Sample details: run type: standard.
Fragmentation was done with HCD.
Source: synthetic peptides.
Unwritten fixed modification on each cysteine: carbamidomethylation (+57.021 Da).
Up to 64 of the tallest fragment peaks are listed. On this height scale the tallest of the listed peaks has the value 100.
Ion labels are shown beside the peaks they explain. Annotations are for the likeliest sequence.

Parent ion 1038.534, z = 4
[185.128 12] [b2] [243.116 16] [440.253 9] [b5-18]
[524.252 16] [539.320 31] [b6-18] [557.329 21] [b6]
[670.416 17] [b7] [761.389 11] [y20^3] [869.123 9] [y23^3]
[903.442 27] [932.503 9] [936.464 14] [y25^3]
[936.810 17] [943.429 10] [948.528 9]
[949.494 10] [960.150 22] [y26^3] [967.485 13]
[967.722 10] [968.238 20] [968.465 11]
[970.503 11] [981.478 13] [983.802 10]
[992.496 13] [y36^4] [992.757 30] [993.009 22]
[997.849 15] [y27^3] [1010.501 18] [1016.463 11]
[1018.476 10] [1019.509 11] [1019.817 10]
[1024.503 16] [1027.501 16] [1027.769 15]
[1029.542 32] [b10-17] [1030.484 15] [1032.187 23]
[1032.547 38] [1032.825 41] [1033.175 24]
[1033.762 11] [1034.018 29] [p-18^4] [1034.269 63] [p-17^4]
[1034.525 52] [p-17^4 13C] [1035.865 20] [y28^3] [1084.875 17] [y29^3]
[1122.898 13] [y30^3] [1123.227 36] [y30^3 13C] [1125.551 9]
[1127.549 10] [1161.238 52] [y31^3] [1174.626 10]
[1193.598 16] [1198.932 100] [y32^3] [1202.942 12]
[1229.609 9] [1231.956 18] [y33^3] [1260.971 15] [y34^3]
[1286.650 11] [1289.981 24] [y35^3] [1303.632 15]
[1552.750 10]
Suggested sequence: ALVSSVIDNFNIASDPLISDSGDRIALLSYSPWESSRR
Conf.: 0.90
Close rivals: n/a
Monoisotopic mass: 4150.0971 Da
Backbone bonds with an ion: 14 of 37
Residues the ladder does not order: A1-L2, S14-D15, P16-I18, S19-R38